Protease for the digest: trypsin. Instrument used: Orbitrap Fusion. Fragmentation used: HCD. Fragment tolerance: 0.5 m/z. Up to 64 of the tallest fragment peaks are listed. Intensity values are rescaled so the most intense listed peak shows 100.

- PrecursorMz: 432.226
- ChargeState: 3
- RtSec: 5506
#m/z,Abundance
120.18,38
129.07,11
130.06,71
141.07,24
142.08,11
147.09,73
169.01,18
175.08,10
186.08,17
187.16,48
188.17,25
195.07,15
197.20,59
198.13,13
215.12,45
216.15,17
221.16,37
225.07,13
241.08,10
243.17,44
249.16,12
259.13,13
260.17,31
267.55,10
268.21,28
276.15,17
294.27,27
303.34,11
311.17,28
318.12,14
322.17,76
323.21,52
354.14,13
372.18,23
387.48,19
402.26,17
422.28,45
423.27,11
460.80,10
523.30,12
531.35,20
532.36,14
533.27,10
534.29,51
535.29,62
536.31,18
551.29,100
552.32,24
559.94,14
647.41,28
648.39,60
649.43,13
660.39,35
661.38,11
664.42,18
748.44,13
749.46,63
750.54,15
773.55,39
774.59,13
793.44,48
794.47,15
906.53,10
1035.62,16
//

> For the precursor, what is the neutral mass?
Applying (m/z − 1.00728) × 3 yields 1293.656 Da.

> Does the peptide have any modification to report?
No, there is none to report.

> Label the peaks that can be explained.
y1 +Q	147.09
y2 +L	260.17
b2 +HG	195.07
b3 +V	294.27
b4 +Q	422.28
b5 +E	551.29
b6 +L	664.42
b7 +E	793.44
b8 +I	906.53
b9 +E	1035.62
y1-H2O	129.07
y1-NH3	130.06
y3-NH3	372.18
b5 2+ or b3-H2O	276.15
b4 13C	423.27
b5 13C	552.32
b7 13C	794.47

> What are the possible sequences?
HGVQELEIELQ
Confidence in the match: very strong
Runners-up: none close

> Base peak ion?
Peak m/z 551.29 -> b5: the first 5 residues (HGVQE), charge 1+.

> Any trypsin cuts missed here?
Missed sites: 0.

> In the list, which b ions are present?
b2, b3, b4, b5, b6, b7, b8 and b9.

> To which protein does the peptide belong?
Keratin, type I cytoskeletal 9 (KRT9, P35527), residues 375 to 385.